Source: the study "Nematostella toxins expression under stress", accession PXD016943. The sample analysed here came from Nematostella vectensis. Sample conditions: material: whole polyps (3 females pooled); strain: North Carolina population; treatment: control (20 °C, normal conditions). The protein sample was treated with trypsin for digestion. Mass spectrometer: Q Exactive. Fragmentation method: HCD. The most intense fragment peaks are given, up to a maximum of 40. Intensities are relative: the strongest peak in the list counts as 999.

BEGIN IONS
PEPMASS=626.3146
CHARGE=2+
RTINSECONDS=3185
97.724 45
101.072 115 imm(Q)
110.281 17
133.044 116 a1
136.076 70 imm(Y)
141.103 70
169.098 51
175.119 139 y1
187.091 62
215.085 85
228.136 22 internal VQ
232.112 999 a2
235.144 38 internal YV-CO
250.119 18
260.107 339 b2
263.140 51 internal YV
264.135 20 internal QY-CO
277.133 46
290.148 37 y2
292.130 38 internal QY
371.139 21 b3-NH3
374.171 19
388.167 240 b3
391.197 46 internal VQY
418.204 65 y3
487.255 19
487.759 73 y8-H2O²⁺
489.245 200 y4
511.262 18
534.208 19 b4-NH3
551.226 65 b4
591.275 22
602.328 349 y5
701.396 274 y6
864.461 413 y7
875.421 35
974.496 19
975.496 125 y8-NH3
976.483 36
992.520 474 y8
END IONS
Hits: {"C[+57.0215]VQYVLAQDR": 0.99}
Modified residues: carbamidomethylation on C1 | Theoretical neutral mass: 1250.6078 Da | Precursor mass error: +5.5 ppm | Backbone bonds with an ion: 8 of 9 | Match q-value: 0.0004 | Organism: Nematostella vectensis | Cleavage: one end was not made by the enzyme | Order taken from the database: C1-V2